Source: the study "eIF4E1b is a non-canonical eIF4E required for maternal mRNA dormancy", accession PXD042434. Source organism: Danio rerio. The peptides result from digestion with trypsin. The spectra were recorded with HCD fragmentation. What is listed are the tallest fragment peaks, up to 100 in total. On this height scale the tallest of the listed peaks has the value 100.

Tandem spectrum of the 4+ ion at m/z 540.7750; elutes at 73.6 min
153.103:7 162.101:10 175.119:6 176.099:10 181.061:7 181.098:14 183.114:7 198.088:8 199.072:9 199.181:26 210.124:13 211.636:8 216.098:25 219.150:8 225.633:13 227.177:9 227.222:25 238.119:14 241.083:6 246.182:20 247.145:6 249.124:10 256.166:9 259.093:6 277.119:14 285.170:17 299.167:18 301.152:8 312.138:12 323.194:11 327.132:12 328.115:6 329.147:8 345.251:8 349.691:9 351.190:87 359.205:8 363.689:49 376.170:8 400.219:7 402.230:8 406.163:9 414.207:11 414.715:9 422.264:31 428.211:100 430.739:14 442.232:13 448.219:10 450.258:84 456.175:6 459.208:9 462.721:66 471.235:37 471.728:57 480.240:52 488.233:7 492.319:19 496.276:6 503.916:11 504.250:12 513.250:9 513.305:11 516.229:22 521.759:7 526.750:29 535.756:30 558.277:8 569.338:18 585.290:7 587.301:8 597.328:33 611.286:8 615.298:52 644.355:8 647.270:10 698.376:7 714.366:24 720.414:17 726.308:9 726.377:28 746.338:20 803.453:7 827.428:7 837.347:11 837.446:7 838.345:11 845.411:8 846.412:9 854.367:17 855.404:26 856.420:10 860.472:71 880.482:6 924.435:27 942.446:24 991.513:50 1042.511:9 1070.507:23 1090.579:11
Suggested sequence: RGHVFEESQVMGT(-18.01)PMFVVK
Match probability: 0.90
Error: +2.4 ppm | Backbone bonds with an ion: 15 of 18 | From protein: Elongation factor 2b (eef2b, Q6P3J5) | Protein positions: 767-785 | Species: Danio rerio
Annotated peaks:
153.10  T(-18.01)P-CO internal
176.10  b_3++
181.10  T(-18.01)P internal
198.09  SQ-H2O internal
216.10  SQ internal
219.15  VF-CO internal
225.63  b_4++
238.12  GT(-18.01)P internal
241.08  EE-H2O internal
246.18  y_2
247.15  VF internal
249.12  FE-CO internal
259.09  EE internal
277.12  FE internal
299.17  b_5++
312.14  T(-18.01)PM internal
323.19  a_3
345.25  y_3
351.19  b_3
363.69  b_6++
376.17  PMF internal
402.23  y_7++
406.16  FEE internal
422.26  a_4
428.21  b_7++
430.74  y_8++
450.26  b_4
459.21  T(-18.01)PMF internal
462.72  b_8-H2O++
471.73  b_8++
492.32  y_4
513.25  b_14+++
526.75  b_9-H2O++
535.76  b_9++
585.29  b_10++
597.33  b_5
698.38  a_6
720.41  y_6
726.38  b_6
803.45  y_7
860.47  y_8
924.44  b_8-H2O
942.45  b_8
991.51  y_9
1042.51  a_9
1070.51  b_9
1090.58  y_10